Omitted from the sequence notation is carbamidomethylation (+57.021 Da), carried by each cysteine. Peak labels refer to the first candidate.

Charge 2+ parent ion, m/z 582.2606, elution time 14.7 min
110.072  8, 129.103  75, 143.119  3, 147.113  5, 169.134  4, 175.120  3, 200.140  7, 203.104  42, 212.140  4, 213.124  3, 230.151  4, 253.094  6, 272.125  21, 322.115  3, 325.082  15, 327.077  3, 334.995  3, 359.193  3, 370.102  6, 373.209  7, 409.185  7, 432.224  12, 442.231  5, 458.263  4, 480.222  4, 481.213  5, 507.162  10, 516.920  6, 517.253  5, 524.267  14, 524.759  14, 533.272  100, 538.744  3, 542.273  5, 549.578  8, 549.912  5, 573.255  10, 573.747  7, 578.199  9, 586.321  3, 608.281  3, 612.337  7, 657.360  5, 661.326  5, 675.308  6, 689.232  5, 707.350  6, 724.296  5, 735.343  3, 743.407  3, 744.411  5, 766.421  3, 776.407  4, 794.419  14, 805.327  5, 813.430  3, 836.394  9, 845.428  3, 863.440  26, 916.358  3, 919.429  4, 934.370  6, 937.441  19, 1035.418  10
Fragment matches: y2 +PS (203.104) | y3 +S(ph) (370.102) | y4 +H (507.162) | y5 +A (578.199) | y7 +VQ (805.327) | y8 +E (934.370) | y9 +T (1035.418) | b2 +KT (230.151) | b3 +E (359.193) | b4 +V (458.263) | b5 +Q (586.321) | b6 +A (657.360) | b7 +H (794.419) | b8 2+ +S(ph) (481.213) | y3-H3PO4 (272.125) | y4-H3PO4 (409.185) | y5-H3PO4 (480.222) | y6-H3PO4 (608.281) | y6-NH3 (689.232) | y7-H3PO4 (707.350) | y8-H3PO4 (836.394) | y8-H2O (916.358) | y9-H3PO4 (937.441) | b2-H2O (212.140) | b2-NH3 (213.124) | b7-H2O (776.407) | b8-H3PO4 (863.440) | b8-H3PO4 2+ (432.224) | a7 (766.421) | parent-H3PO4 2+ (533.272) | parent-H2O 2+ (573.255) | parent-NH3 2+ (573.747) | H immonium (110.072)
Matches:
* KTEVQAHS(ph)PS (99%)
Modified residues: phosphorylation on S8
Calculated mass: 1162.5020 Da
Matched intensity: 61%
Cleavages seen: 8 of 9
Protein's organism: Homo sapiens
Specificity: one end was not made by the enzyme

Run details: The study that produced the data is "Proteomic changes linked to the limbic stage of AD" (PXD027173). In terms of species, the sample is from Homo sapiens. Recorded for this sample: material: brain tissue, perirhinal cortex; clinical group: Alzheimer's disease (Braak stage III-IV); extract: Fe(III)-IMAC phosphopeptide enrichment. The protease used was trypsin. The measurements used Q Exactive HF as the mass spectrometer and HCD for fragmentation.